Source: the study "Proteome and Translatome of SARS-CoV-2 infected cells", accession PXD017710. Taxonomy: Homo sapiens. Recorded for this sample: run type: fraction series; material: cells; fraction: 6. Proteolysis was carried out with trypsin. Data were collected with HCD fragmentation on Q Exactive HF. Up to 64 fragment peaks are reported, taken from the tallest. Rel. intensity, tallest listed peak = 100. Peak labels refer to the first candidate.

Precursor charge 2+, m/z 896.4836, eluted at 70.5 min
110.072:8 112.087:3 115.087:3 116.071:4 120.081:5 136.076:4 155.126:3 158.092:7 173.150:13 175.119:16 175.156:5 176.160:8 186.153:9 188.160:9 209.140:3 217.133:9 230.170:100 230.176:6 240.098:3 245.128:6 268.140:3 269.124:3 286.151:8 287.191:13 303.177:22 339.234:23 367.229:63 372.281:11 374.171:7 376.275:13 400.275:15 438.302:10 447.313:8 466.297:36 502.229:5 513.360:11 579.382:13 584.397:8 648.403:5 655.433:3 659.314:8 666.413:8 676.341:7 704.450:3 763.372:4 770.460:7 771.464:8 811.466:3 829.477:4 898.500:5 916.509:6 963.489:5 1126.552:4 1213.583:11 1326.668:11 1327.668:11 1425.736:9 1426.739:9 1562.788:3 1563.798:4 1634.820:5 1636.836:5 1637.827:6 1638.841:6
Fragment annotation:
- 175.12: y1
- 303.18: y2
- 676.34: y5
- 763.37: y6
- 963.49: y8
- 1126.55: y9
- 1213.58: y10
- 1326.67: y11
- 1425.74: y12
- 367.23: b1
- 466.30: b2
- 579.38: b3
- 666.41: b4
- 829.48: b5
- 916.51: b6
- 158.09: y1-NH3
- 286.15: y2-NH3
- 659.31: y5-NH3
- 648.40: b4-H2O
- 811.47: b5-H2O
- 898.50: b6-H2O
- 339.23: a1
- 438.30: a2
- 217.13: internal PF-CO
- 245.13: internal PF
- 374.17: internal PFE
- 502.23: internal PFEQ
- 110.07: imm H
- 112.09: imm R-NH3
- 120.08: imm F
- 136.08: imm Y
- 230.17: tag ion
- 1327.67: y11 13C
- 1426.74: y12 13C
Best match: (tmt)-HVISYSLSPFEQR (99%)
Modifications: a TMT 6/10/11-plex tag on the N-terminus
Matched intensity: 69%
Backbone bonds with an ion: 10 of 12
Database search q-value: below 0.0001
Source protein: Cytochrome b-c1 complex subunit 8 (UQCRQ, O14949)
Protein positions: 13-25
Measured neutral mass: 1790.953 Da
Residues the ladder does not order: P9-E11
Probably co-isolated: (tmt)-GILAADESTGSIAK(tmt) (2+, m/z 896.02): y1 376.28, b2 400.28, y2 447.31, b3 513.36, b4 584.40, b5 655.43, y5 704.45, b6 770.46